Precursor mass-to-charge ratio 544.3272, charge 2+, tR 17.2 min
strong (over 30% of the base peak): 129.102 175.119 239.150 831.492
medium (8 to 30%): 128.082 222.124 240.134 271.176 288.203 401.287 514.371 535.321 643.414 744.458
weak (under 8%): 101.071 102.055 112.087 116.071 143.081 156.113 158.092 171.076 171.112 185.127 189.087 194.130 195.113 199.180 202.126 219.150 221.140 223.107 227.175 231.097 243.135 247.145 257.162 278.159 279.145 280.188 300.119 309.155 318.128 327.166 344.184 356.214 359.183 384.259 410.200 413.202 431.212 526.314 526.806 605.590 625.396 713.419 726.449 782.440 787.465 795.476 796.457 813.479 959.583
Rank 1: QKSTELLIR
Confidence in the match: 0.99
Calculated monoisotopic mass: 1086.6397 Da | Error: +0.1 ppm | Matched intensity: 69% | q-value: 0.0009 | Neutral mass: 1086.640 Da | Peptide ends: one end was not made by the enzyme
Fragment ions:
m/z 175.12: y1+
m/z 288.20: y2+
m/z 401.29: y3+
m/z 514.37: y4+
m/z 643.41: y5+
m/z 744.46: y6+
m/z 831.49: y7+
m/z 959.58: y8+
m/z 257.16: b2+
m/z 344.18: b6++
m/z 158.09: y1-NH3+
m/z 271.18: y2-NH3+
m/z 384.26: y3-NH3+
m/z 625.40: y5-H2O+
m/z 726.45: y6-H2O+
m/z 813.48: y7-H2O+
m/z 239.15: b2-H2O+
m/z 240.13: b2-NH3+
m/z 327.17: b3-NH3+
m/z 782.44: b7-H2O+
m/z 101.07: a1+
m/z 535.32: parent-H2O++
m/z 171.08: internal ST-H2O
m/z 189.09: internal ST
m/z 199.18: internal LL-CO
m/z 227.18: internal LL
m/z 231.10: internal TE
m/z 243.14: internal EL
m/z 300.12: internal STE-H2O
m/z 318.13: internal STE
m/z 431.21: internal STEL
m/z 102.06: E immonium
m/z 112.09: R-NH3 immonium

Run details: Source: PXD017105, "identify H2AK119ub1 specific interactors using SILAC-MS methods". The sample was taken from Homo sapiens. Experimental condition: strain: HEK293T; material: nuclear extract pull-down; extract: mononucleosome pull-down, in-gel digest; bait: H2AK119ub1 mononucleosome and unmodified H2A mononucleosome mixed. Enzyme: trypsin. How were the spectra acquired? On Q Exactive, using HCD.